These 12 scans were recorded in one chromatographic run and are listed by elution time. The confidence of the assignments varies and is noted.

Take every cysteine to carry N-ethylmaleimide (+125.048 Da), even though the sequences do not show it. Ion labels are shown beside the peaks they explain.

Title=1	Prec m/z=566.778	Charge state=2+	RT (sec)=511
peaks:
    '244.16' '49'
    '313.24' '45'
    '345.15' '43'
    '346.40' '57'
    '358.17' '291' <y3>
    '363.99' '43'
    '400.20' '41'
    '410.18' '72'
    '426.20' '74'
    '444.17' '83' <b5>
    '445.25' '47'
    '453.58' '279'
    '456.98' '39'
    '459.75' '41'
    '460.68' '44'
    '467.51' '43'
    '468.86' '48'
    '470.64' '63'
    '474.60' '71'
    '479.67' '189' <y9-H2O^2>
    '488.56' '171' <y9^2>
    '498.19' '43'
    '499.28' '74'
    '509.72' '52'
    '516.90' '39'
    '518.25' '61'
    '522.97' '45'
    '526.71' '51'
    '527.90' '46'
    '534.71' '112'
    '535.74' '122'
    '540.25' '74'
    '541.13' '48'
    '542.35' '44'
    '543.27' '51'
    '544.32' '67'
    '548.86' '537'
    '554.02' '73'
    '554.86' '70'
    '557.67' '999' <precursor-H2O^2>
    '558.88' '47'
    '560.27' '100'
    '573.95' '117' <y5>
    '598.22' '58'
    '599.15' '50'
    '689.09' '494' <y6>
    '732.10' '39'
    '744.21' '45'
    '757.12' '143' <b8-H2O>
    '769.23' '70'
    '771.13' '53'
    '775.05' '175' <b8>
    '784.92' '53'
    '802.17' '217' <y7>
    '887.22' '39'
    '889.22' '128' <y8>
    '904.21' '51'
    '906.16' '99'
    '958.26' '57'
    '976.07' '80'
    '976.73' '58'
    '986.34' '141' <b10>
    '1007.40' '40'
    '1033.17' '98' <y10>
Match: VGSSLDSEPNK 95%
Measured neutral mass: 1131.541 Da

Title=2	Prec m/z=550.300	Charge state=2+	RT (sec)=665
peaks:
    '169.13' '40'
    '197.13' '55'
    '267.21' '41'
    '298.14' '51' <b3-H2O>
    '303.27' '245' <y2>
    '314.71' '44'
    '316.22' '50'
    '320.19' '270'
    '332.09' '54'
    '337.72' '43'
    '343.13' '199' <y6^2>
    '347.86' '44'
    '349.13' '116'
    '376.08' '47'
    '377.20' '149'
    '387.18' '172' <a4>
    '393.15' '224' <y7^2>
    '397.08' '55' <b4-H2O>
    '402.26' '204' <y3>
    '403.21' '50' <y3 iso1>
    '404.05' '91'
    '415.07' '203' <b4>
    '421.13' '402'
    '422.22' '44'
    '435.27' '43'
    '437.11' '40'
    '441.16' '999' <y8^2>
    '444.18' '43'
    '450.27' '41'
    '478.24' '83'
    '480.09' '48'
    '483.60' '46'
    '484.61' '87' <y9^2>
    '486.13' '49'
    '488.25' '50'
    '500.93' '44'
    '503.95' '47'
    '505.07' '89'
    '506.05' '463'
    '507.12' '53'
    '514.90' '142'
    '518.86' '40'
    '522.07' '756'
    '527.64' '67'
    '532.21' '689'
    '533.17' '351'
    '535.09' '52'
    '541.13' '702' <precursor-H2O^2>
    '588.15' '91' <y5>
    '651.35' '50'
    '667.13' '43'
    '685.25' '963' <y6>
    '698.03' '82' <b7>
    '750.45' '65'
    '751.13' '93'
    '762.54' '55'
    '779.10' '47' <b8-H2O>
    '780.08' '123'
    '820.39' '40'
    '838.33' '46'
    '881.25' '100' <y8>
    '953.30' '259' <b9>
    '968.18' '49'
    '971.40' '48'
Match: MSPVPADVRK 95%
Measured neutral mass: 1098.585 Da

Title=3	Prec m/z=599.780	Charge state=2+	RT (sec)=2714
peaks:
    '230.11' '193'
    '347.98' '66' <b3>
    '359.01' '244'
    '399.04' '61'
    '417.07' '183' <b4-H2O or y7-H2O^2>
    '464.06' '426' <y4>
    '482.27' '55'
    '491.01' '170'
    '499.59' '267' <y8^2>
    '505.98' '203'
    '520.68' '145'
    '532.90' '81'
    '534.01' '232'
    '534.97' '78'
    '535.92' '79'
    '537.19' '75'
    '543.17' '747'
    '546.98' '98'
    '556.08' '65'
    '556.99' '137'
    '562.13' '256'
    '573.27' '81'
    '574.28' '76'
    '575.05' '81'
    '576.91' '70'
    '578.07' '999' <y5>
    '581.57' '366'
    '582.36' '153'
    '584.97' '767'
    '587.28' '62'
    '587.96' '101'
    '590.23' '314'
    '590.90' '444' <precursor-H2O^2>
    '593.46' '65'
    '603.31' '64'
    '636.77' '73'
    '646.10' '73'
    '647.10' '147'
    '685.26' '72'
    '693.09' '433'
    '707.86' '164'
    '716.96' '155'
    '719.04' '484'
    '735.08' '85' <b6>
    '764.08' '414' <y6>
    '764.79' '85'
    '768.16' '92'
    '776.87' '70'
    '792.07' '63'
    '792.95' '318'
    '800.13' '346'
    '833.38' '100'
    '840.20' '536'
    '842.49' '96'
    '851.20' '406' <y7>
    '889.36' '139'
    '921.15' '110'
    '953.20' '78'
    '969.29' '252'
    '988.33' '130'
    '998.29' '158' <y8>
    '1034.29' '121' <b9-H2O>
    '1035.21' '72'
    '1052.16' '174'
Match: EAFSWNPGYK 99%
Measured neutral mass: 1197.545 Da

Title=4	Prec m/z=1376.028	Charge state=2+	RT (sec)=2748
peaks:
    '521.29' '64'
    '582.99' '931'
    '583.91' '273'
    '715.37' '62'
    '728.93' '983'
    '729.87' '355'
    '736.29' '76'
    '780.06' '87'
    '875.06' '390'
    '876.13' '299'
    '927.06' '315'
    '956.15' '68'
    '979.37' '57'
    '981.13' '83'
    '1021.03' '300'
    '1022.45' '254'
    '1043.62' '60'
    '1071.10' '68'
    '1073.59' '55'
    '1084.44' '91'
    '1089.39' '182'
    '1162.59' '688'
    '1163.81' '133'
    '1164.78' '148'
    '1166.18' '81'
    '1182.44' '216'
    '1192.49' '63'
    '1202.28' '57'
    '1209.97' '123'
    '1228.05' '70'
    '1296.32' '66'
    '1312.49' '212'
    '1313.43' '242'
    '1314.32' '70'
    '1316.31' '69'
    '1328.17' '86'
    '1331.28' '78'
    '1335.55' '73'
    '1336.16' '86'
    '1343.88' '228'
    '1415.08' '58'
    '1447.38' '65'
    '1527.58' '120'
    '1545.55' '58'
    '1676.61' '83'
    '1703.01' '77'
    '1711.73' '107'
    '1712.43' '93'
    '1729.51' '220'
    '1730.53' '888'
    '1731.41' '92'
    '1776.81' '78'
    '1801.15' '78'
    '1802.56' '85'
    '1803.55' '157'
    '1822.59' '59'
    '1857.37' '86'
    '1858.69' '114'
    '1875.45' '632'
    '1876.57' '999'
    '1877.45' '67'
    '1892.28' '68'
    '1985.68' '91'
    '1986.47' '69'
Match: not identified
Measured neutral mass: 2750.041 Da

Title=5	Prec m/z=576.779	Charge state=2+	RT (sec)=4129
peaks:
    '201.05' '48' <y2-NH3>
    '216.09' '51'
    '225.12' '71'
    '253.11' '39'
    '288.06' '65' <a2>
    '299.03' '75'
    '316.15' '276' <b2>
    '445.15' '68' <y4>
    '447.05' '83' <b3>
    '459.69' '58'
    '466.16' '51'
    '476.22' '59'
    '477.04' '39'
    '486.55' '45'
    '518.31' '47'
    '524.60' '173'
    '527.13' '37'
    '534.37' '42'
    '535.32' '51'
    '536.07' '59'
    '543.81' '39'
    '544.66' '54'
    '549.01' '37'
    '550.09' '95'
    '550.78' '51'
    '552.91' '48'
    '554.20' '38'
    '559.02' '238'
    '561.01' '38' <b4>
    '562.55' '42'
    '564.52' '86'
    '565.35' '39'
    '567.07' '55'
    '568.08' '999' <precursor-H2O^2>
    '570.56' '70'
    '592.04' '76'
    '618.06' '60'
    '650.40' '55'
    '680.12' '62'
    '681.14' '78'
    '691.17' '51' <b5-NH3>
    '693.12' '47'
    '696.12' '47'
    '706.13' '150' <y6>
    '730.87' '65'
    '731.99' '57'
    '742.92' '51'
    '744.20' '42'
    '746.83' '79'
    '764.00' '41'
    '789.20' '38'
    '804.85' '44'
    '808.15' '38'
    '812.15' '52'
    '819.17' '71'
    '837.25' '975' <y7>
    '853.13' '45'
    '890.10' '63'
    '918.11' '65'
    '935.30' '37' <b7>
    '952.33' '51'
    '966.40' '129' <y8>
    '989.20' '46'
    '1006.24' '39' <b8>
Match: WEMNFNIAK 95%
Measured neutral mass: 1151.543 Da

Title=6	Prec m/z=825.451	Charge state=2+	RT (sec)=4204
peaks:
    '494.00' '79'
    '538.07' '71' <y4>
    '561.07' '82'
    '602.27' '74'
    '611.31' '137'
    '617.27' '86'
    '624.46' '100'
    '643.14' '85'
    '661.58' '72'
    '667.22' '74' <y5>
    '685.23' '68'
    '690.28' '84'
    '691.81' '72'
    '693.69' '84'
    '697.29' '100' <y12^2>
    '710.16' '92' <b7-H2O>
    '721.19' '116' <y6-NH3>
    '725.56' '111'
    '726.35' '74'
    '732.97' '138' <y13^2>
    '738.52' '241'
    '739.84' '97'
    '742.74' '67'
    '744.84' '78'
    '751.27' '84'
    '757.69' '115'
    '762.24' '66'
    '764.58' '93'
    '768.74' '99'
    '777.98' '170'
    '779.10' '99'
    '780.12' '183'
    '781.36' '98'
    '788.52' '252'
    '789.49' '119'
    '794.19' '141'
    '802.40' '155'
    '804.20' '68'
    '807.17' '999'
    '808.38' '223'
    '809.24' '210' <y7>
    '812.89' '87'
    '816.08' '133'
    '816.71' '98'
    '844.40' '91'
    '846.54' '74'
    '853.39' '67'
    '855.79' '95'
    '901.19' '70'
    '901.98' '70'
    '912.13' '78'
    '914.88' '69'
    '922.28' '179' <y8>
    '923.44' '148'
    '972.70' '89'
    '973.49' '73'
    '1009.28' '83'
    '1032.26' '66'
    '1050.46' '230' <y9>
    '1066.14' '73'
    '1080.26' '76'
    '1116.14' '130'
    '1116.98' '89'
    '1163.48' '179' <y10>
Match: GQATEIQIAAEHILR 95%
Measured neutral mass: 1648.887 Da

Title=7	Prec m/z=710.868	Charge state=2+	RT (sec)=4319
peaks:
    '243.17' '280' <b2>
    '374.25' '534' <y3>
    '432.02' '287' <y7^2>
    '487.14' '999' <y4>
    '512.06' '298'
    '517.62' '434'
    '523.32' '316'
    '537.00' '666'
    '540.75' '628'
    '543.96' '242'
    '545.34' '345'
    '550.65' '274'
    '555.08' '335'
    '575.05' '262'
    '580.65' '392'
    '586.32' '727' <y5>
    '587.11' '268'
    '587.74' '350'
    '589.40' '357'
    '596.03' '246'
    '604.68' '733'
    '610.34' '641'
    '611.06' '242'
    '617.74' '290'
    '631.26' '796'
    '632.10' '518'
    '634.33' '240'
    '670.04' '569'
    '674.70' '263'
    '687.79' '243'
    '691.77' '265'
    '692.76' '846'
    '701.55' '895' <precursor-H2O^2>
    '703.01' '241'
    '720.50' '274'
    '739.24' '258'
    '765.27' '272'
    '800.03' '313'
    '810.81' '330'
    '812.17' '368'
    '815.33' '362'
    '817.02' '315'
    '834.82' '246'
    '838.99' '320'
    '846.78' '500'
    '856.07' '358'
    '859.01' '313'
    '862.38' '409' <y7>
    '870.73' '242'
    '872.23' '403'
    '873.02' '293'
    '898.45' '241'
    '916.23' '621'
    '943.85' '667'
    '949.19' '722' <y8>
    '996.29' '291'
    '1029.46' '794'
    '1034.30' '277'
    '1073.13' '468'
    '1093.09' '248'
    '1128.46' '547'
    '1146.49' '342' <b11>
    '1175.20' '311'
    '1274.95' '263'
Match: ELGGDSFEVLVQK 85%
Measured neutral mass: 1419.721 Da

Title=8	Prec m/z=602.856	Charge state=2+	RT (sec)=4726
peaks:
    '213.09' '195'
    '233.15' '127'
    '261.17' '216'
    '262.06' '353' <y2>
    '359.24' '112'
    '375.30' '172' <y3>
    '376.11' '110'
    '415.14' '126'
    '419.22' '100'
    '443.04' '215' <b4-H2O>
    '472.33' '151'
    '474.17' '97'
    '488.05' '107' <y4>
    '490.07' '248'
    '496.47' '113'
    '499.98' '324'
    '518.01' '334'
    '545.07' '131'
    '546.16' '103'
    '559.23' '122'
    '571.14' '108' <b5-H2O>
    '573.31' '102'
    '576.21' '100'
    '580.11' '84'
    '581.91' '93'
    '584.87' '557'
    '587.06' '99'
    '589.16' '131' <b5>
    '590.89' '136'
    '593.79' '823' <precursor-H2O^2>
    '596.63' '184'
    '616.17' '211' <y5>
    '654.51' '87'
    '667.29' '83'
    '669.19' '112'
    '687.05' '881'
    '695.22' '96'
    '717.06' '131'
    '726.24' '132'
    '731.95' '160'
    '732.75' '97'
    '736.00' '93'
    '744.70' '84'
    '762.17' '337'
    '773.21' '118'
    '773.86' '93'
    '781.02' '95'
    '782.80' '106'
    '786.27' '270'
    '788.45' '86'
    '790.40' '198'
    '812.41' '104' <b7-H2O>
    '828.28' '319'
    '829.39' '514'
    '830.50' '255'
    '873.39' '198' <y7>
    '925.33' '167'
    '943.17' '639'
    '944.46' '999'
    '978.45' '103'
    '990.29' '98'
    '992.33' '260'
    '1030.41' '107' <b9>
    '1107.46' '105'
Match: LSMEKKLLSR 90%
Measured neutral mass: 1203.697 Da

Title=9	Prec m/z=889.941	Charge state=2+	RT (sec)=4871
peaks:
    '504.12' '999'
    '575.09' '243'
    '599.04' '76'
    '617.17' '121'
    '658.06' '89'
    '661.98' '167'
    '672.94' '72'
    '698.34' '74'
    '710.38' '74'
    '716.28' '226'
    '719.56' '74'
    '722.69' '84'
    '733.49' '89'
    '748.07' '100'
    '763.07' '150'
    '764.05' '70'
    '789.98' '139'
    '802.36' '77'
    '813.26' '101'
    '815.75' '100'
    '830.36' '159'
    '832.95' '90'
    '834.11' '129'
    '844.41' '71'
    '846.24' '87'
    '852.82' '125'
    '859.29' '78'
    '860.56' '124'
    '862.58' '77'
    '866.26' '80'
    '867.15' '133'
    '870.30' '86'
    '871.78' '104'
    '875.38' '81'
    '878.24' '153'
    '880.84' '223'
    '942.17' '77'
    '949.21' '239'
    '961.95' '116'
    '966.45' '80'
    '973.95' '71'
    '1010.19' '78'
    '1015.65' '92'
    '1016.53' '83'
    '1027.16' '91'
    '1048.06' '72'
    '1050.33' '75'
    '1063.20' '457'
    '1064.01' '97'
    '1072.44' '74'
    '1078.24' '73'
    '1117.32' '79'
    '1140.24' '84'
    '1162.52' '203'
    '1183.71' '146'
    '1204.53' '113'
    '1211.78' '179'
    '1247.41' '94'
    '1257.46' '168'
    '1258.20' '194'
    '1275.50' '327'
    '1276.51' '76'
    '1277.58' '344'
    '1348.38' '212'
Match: none found
Measured neutral mass: 1777.867 Da

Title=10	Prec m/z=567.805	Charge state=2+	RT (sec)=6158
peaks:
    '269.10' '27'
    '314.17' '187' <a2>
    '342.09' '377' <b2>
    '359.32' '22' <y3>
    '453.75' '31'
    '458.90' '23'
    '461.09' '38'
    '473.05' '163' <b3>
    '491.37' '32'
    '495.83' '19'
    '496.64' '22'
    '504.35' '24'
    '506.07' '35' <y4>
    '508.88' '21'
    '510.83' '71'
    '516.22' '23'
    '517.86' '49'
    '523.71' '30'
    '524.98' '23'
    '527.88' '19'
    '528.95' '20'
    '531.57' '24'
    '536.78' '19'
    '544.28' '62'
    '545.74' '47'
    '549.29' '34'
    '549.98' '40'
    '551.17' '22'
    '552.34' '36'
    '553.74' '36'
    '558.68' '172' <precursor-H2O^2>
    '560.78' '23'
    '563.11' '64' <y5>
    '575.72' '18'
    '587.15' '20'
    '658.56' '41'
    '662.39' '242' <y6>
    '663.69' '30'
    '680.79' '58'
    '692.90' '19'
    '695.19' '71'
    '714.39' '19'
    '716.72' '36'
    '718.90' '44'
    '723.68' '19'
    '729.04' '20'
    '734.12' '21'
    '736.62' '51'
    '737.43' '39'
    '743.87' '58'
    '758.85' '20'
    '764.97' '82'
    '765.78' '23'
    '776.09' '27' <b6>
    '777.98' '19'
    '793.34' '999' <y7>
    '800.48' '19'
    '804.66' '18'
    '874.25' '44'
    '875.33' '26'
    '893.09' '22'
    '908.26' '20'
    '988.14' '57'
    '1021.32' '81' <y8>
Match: LCMVGFVLK 98%
Measured neutral mass: 1133.595 Da

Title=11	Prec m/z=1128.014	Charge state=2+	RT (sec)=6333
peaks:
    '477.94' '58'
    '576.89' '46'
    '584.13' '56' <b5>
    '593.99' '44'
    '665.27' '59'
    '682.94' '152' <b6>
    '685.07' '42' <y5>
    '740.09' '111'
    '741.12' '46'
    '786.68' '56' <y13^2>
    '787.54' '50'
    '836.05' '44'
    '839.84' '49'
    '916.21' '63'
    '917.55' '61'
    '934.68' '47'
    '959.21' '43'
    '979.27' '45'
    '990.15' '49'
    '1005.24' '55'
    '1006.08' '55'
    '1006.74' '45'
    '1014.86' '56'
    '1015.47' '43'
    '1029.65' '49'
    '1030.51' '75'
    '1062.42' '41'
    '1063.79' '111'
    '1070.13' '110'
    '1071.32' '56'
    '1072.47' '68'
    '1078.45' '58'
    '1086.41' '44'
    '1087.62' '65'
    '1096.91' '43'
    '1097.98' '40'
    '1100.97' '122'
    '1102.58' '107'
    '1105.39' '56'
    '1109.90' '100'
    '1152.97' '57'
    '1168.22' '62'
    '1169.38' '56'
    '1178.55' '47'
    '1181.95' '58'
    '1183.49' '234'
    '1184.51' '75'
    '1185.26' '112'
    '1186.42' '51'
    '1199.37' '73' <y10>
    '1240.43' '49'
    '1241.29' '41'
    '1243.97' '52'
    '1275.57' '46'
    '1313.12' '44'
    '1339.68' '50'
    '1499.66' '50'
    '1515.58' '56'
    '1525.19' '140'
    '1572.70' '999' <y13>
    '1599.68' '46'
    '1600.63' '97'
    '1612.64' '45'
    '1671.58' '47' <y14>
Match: ASFDYVPEM(+15.99)ANSELYLDFK 50%
Measured neutral mass: 2254.013 Da

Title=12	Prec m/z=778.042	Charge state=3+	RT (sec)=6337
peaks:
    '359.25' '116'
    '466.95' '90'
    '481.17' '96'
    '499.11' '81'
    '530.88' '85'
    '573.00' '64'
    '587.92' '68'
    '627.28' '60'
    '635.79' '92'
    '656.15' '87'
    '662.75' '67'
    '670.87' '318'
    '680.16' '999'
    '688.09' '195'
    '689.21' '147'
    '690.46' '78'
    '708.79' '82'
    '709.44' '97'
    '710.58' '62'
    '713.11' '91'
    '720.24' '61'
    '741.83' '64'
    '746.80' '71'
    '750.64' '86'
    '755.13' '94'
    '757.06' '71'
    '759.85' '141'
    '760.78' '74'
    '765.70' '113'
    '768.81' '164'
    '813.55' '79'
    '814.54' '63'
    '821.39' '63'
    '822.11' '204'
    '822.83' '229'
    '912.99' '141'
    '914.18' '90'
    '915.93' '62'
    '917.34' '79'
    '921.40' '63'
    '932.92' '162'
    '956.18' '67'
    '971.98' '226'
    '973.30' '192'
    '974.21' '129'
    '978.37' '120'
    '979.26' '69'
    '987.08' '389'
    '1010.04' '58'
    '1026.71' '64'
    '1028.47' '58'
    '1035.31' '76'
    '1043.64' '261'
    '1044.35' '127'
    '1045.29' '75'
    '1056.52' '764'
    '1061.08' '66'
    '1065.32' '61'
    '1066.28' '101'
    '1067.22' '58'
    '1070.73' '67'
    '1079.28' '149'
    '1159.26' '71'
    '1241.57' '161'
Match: unknown
Measured neutral mass: 2331.104 Da

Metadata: Protein cleavage by trypsin. The spectra come from Orbitrap Fusion Lumos, and fragmentation was by CID. Fragment tolerance: 0.5 m/z.